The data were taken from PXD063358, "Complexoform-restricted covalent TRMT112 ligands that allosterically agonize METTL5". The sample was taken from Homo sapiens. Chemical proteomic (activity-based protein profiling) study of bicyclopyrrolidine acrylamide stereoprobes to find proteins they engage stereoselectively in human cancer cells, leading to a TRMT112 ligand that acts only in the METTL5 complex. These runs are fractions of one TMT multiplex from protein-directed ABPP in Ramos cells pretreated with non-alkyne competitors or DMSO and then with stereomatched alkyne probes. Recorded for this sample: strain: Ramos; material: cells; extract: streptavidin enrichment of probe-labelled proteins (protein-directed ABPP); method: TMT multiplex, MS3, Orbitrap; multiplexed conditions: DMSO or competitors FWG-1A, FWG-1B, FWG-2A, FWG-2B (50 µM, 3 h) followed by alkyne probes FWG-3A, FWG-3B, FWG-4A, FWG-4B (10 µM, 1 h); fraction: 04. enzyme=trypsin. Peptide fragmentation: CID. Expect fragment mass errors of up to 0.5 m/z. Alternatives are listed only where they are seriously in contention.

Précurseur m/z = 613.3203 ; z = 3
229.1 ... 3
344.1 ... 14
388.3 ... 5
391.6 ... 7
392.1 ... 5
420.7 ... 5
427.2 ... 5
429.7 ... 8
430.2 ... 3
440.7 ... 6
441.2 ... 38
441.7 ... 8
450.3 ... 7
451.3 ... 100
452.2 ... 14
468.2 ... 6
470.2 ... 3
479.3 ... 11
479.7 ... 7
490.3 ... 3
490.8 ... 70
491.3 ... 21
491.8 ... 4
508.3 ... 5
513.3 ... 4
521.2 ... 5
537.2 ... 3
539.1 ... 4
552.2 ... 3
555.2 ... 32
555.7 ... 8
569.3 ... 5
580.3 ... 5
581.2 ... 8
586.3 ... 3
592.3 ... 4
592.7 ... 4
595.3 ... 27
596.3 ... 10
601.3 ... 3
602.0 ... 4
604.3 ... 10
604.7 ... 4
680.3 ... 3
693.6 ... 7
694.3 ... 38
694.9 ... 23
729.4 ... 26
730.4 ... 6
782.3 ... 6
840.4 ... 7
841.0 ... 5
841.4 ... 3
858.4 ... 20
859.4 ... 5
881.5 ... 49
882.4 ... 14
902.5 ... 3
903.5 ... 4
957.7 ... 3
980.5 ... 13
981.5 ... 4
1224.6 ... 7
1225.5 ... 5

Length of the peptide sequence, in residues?
It has 10 residues.

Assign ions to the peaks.
y1+ 451.3 | y3+ 729.4 | y4+ 858.4 | y4++ 429.7 | y5++ 479.3 | y7++ 586.3 | b2+ 539.1 | b4+ 782.3 | b5+ 881.5 | b5++ 441.2 | b6+ 980.5 | b6++ 490.8 | b7++ 555.2 | b8+ 1224.6 | b9++ 694.3 | y4-H2O+ 840.4 | b2-H2O+ 521.2 | b8-H2O++ or b8-NH3++ 604.3 | y1+ isotope 452.2 | y3+ isotope 730.4 | y4+ isotope 859.4 | b5+ isotope 882.4 | b6+ isotope 981.5 | b8+ isotope 1225.5

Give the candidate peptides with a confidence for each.
(+304.21)-SM(+15.99)QDVVEDYK(+304.21)
P(correct): 0.99

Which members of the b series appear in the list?
b2, b4, b5, b6, b7, b8 and b9.

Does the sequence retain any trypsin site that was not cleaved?
Zero.